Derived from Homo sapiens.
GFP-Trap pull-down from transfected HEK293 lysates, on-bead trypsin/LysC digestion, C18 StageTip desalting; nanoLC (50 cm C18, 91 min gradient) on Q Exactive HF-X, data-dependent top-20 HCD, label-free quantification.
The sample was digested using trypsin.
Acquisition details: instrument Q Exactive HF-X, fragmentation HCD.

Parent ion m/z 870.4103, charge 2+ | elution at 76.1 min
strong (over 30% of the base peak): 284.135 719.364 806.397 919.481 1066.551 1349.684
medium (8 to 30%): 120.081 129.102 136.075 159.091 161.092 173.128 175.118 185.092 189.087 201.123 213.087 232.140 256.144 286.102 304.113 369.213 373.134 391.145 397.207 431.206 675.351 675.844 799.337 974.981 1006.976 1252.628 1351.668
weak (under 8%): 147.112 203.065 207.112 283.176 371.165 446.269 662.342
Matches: {"TSDSPWFLSGSETLGR": "90%"}
Mass error: -5.8 ppm; Backbone bonds with an ion: 12 of 15; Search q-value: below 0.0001; Protein's organism: Homo sapiens
Annotated peaks: [(120.08, "imm. F"), (159.09, "imm. W"), (161.09, "a2"), (173.13, "int. LS-28"), (175.12, "y1"), (185.09, "int. SP"), (189.09, "b2"), (201.12, "int. LS"), (203.07, "int. SD"), (232.14, "y2"), (286.10, "b3-18"), (304.11, "b3"), (373.13, "b4-18"), (391.15, "b4"), (431.21, "int. PWF"), (446.27, "y4"), (662.34, "y6"), (675.35, "y12^2"), (719.36, "y7"), (806.40, "y8"), (919.48, "y9"), (1066.55, "y10"), (1252.63, "y11"), (1349.68, "y12")]